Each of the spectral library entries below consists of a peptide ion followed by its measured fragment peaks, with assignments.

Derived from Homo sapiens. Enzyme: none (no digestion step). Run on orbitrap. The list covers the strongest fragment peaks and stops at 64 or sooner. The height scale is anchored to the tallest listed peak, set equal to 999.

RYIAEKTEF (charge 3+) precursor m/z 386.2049
84.045 216 imm. E-H2O
84.081 312 imm. K-NH3
86.097 919 imm. L/I
91.055 43
101.072 38
102.055 137 imm. E
107.049 89
110.072 44
112.087 82 imm. R-NH3
120.081 999 imm. F
129.102 562
136.075 701 imm. Y
146.591 90
147.043 103
157.108 74
165.054 92
166.086 380 y1
182.081 90
195.112 87
203.103 41 internal TE-CO
203.134 295
212.140 43
231.096 89 internal TE
237.091 54
240.134 190 internal EK-H2O
258.144 58 internal EK
275.150 98
281.984 56
292.176 359 a2
320.171 995 b2
335.697 40
336.205 151
341.182 41 internal EKT-H2O
359.190 87 internal EKT
362.821 192
388.694 47
403.787 245
405.260 557 a3
413.734 70
421.795 49
430.224 52
431.742 49 b7²⁺
433.255 840 b3
461.151 45
470.223 42
476.159 121
476.297 141 a4
486.311 53
488.234 89 internal EKTE
498.169 154
504.291 294 b4
524.273 222 y4
574.344 46
605.342 82 a5
617.279 38
632.350 49
633.333 303 b5
635.302 110 y5-H2O
650.357 119
653.309 108 y5
673.390 288
724.356 52 y6
761.424 104 b6
800.442 240
Estimated probability: 0.99

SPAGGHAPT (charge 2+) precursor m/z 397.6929
60.045 110 a1
70.066 999 imm. P
72.081 16
74.060 23 imm. T
84.045 29
84.081 134
86.097 47
91.055 45
102.056 16 y1-H2O
110.071 95 imm. H
116.070 19
119.050 17
120.081 71
129.103 74
136.076 127
141.103 75 internal PA-CO
157.097 618 a2
169.097 81 internal PA
182.081 31
185.092 380 b2
209.103 44 internal HA
210.603 32
217.118 839 y2
246.120 25
252.110 99 internal GGH
256.129 78 b3
258.171 18
266.124 26 internal GHA
285.814 18
288.155 69 y3
289.636 27 b7²⁺
294.650 18
295.151 104
300.166 24
307.800 37
323.146 462 internal AGGH
325.810 163
343.819 52
345.167 19 y8-H2O²⁺
351.934 22
366.189 190
369.932 16
379.831 28
382.953 44
392.202 22
394.183 678
400.964 20
415.806 22
420.199 112 internal PAGGH
447.342 18
463.240 76
473.224 30
479.234 44 a6
482.236 16 y5
489.220 49 b6-H2O
491.237 300 internal PAGGHA
507.227 99 b6
539.258 130 y6
550.275 55 a7
560.261 28 b7-H2O
578.267 78 b7
592.280 18 y7-H2O
610.291 224 y7
707.345 469 y8
Estimated probability: 0.99

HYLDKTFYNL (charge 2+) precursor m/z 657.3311
102.055 41
110.072 999 imm. H
120.081 391 imm. F
129.102 119
130.065 27
132.102 24 y1
133.915 23
136.075 825 imm. Y
138.066 89
144.065 30
146.034 32
148.076 26
161.091 34
165.054 130
166.086 91
171.077 56
182.081 209
183.149 37
187.107 32
189.087 130
206.053 26
212.090 44
217.081 25
218.781 24
218.806 91
221.090 40
221.129 40 internal TF-CO
228.113 35
229.154 452
246.144 117 y2
249.124 55 internal TF
267.135 24
273.134 530 a2
278.113 53 internal YN
283.142 51
293.112 50
295.166 60
301.129 573 b2
311.135 47
326.150 24
388.140 25
396.201 120 b3-H2O
414.210 30 b3
439.232 38
457.227 185
529.241 100 b4
569.259 35
585.305 31
637.291 44
655.306 34
722.363 61
740.382 54 b6-H2O
768.388 117 y6-NH3
895.381 84
920.333 50
991.397 115
996.441 77
997.465 42
1013.531 60 y8
1019.393 58
1040.514 230
1068.531 55
1125.468 50
1313.672 493
Estimated probability: 0.98

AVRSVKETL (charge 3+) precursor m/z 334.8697
70.065 130
72.081 394 imm. V
74.061 97 imm. T
84.045 82 imm. E-H2O
84.081 284 imm. K-NH3
86.097 989 imm. L/I
102.055 74 imm. E
120.081 35
129.102 291
132.102 215 y1
136.076 65
143.118 329 a2
167.118 107
171.113 43 b2
185.128 46
197.176 56
205.097 37
213.087 40
219.468 28
233.150 84 y2
271.172 43
272.945 70
285.170 79
289.032 90
290.957 33
316.935 54
317.218 38
327.212 51 b3
337.203 76
343.207 35 internal VRS
352.836 43
371.732 57
385.727 113 b7²⁺
386.239 48
400.735 71
407.743 44 y7-H2O²⁺
408.866 29
413.742 49
414.237 75
422.258 93
471.300 48 internal RSVK
485.317 270 a5
490.288 37 y4
497.293 125
513.313 227 b5
530.340 260
540.334 330
568.331 477
570.368 78
639.405 999
667.390 152
699.410 45
752.440 401 b7-H2O
772.464 189
782.455 72
832.485 137 y7
841.501 39
853.486 102 b8-H2O
871.498 257 b8
871.557 317
885.550 76
913.550 80 y8-H2O
931.557 177 y8
1002.585 337
Estimated probability: 0.99